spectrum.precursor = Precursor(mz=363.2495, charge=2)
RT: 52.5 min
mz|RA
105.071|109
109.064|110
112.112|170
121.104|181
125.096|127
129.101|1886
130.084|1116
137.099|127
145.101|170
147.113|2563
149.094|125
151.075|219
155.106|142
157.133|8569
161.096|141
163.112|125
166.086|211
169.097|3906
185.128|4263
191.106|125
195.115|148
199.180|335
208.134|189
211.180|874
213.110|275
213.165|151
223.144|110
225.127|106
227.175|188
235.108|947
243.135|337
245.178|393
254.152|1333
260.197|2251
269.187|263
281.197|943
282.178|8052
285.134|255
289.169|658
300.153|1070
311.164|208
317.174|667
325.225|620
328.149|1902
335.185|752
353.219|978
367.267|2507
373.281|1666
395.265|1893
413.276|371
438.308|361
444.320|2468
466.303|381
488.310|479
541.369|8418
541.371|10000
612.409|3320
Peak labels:
129.101 → y1-18
147.113 → y1
157.133 → a2
169.097 → internal-AP
185.128 → b2
199.180 → internal-LI-28
227.175 → internal-LI
260.197 → y2
282.178 → b3
325.225 → a4
353.219 → b4
373.281 → y3
395.265 → internal-PALI
438.308 → a5
444.320 → y4
466.303 → b5
541.371 → y5
612.409 → y6
Proposed sequence: IAPALIK (confident, 99%)
Theoretical neutral mass: 724.4847 Da | Mass error: -0.4 ppm | Cleavages seen: 6 of 6 | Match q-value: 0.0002 | Observed mass: 724.484 Da

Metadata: Digestion: trypsin.